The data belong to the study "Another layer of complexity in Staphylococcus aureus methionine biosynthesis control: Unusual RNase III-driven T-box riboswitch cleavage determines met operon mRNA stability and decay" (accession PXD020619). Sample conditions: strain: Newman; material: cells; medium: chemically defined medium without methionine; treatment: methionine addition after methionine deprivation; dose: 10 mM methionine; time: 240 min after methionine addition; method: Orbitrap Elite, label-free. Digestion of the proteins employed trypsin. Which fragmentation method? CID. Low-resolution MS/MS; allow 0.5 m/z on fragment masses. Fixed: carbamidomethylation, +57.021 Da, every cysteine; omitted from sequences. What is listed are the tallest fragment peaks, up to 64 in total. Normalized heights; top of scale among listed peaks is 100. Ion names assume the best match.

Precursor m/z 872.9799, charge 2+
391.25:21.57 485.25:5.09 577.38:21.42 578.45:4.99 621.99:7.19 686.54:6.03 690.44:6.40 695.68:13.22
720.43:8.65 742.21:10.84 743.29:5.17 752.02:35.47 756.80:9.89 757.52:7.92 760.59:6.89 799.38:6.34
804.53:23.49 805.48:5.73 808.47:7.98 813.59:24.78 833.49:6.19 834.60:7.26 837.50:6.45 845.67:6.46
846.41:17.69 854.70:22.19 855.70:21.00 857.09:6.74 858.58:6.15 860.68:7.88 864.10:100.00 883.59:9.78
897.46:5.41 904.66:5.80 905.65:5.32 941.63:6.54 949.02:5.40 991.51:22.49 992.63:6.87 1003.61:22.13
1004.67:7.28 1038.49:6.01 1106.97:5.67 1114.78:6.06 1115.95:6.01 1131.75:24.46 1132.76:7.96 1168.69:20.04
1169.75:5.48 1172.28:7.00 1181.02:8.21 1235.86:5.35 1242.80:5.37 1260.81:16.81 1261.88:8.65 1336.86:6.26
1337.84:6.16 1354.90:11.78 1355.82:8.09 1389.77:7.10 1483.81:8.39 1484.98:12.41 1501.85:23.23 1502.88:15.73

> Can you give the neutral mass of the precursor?
1743.945 Da, obtained as 2 × (m/z − 1.00728).

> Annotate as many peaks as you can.
y3 391.25, b4 485.25, y5 577.38, y5 isotope 578.45, y6 690.44, y12^2+ 695.68, y13^2+ 752.02, y7 804.53, y7 isotope 805.48, y14^2+ 808.47, y8-17 858.58, parent-18^2+ 864.10, b8 941.63, y9 1003.61, y9 isotope 1004.67, b9-17 1038.49, y10 1131.75, y10 isotope 1132.76, b10 1168.69, b10 isotope 1169.75, y11-18 1242.80, y11 1260.81, y11 isotope 1261.88, b12-18 1336.86, b12 1354.90, b12 isotope 1355.82, y12 1389.77, b13-18 1483.81, b13 1501.85, y13 1502.88

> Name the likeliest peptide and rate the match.
EILEEQKANISVFPK
Posterior probability: 99%

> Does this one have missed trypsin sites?
1 skipped, after K7.

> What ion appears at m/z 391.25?
The m/z 391.25 peak is y3, meaning the last 3 residues (FPK), charge 1+.

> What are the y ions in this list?
y3, y5, y6, y7, y9, y10, y11, y12, y13 and y14.

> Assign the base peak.
The identity of the m/z 864.10 peak is parent-18^2+: the whole peptide after loss of water.